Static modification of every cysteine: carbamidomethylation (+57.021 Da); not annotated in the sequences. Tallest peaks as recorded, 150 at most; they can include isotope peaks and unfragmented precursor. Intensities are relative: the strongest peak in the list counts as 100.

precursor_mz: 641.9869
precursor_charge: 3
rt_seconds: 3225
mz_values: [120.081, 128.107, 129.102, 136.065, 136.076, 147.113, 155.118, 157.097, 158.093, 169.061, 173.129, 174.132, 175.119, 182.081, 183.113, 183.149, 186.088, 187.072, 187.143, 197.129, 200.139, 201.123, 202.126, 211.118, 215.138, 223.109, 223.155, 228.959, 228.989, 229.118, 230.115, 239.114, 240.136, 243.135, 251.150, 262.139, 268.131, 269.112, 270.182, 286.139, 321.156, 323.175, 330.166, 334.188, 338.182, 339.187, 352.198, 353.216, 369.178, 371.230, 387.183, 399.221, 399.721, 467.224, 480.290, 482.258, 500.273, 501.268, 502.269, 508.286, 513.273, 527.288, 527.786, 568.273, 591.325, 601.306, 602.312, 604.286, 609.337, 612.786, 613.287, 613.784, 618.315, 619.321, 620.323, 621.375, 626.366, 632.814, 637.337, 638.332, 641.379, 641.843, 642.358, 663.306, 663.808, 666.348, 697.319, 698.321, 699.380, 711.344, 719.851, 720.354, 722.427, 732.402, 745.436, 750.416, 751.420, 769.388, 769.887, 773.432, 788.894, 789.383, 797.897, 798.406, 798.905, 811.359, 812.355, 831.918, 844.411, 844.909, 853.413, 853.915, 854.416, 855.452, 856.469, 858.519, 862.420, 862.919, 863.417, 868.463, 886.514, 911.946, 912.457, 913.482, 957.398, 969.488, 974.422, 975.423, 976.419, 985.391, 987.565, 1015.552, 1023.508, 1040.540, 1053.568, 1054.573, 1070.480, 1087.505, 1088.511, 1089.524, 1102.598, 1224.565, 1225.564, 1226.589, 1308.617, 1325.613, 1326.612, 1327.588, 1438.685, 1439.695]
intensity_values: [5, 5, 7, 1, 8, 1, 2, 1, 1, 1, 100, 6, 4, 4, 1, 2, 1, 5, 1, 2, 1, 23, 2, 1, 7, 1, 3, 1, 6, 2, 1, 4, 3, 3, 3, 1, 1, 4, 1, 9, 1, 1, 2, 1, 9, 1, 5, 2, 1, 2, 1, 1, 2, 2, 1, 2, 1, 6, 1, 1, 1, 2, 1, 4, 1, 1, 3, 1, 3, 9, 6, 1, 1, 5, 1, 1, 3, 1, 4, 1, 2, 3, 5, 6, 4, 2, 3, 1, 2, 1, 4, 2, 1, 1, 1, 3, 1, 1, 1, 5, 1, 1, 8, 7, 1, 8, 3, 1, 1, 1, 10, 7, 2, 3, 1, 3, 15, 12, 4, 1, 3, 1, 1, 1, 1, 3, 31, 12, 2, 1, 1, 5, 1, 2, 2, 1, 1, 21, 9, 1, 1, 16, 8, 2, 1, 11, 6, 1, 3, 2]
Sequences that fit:
  TVEGVLTHIYNETEYR [very strong]
Modifications: none; Theoretical neutral mass: 1922.9374 Da; Explained intensity: 75%; Cleavages seen: 15 of 15; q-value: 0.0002; Observed mass: 1922.939 Da; Order taken from the database: none
Fragment assignments: 175.119 y1, 338.182 y2, 467.224 y3, 568.273 y4, 697.319 y5, 811.359 y6, 974.422 y7, 1087.505 y8, 1224.565 y9, 612.786 y9^2, 1325.613 y10, 663.306 y10^2, 1438.685 y11, 719.851 y11^2, 769.388 y12^2, 797.897 y13^2, 862.420 y14^2, 911.946 y15^2, 201.123 b2, 330.166 b3, 387.183 b4, 158.093 y1-NH3, 321.156 y2-NH3, 957.398 y7-NH3, 1070.480 y8-NH3, 711.344 y11-NH3^2, 788.894 y13-H2O^2, 789.383 y13-NH3^2, 853.413 y14-H2O^2, 183.113 b2-H2O, 369.178 b4-H2O, 173.129 a2, 129.102 internal GV-CO, 157.097 internal GV, 169.061 internal EG-H2O, 187.072 internal EG, 187.143 internal LT-CO, 197.129 internal LT-H2O, 211.118 internal TH-CO, 215.138 internal LT, 223.155 internal HI-CO, 229.118 internal VE, 239.114 internal TH, 251.150 internal HI, 268.131 internal VEG-H2O, 270.182 internal GVL, 286.139 internal VEG, 334.188 internal LTH-H2O, 352.198 internal LTH, 371.230 internal GVLT, 399.221 internal EGVL, 136.076 imm Y, 174.132 a2 13C, 202.126 b2 13C, 339.187 y2 13C, 613.287 y9^2 13C, 613.784 y9^2 13C2, 663.808 y10^2 13C, 698.321 y5 13C, 720.354 y11^2 13C, 769.887 y12^2 13C, 798.406 y13^2 13C, 798.905 y13^2 13C2, 812.355 y6 13C, 853.915 y14-H2O^2 13C, 854.416 y14-H2O^2 13C2, 862.919 y14^2 13C, 863.417 y14^2 13C2, 975.423 y7 13C, 976.419 y7 13C2, 1088.511 y8 13C, 1089.524 y8 13C2, 1225.564 y9 13C, 1326.612 y10 13C, 1439.695 y11 13C

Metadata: Proteins were cut into peptides with trypsin. The instrument in this experiment was Orbitrap Exploris 480; ions were fragmented by HCD.